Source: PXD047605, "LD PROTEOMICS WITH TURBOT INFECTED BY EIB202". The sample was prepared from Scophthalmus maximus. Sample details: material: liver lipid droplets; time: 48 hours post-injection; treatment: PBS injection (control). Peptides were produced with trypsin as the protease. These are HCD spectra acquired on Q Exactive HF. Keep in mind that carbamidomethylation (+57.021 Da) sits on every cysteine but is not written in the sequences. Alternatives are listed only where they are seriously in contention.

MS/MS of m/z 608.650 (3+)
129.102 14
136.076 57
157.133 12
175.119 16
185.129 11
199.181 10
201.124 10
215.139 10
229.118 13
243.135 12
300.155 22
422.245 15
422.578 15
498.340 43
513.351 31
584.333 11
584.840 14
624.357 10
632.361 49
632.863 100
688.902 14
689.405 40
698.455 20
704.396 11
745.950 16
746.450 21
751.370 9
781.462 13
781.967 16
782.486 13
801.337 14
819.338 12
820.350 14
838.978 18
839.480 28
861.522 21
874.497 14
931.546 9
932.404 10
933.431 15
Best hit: EGWDVNVYYTVPLIR (prob. 0.90)
PTMs: none
Formula: C86H126N20O24
Calculated monoisotopic mass: 1822.9254 Da
Share of listed intensity explained: 20%
Bonds covered: 4 of 14
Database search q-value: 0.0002
Fragment assignments:
129.102 14 ?
136.076 57 Y immonium
157.133 12 ?
175.119 16 y1
185.129 11 ?
199.181 10 ?
201.124 10 ?
215.139 10 ?
229.118 13 ?
243.135 12 ?
300.155 22 ?
422.245 15 ?
422.578 15 ?
498.340 43 y4
513.351 31 ?
584.333 11 ?
584.840 14 ?
624.357 10 ?
632.361 49 ?
632.863 100 ?
688.902 14 ?
689.405 40 ?
698.455 20 y6
704.396 11 ?
745.950 16 ?
746.450 21 ?
751.370 9 ?
781.462 13 ?
781.967 16 ?
782.486 13 ?
801.337 14 ?
819.338 12 ?
820.350 14 ?
838.978 18 ?
839.480 28 ?
861.522 21 y7
874.497 14 ?
931.546 9 ?
932.404 10 ?
933.431 15 ?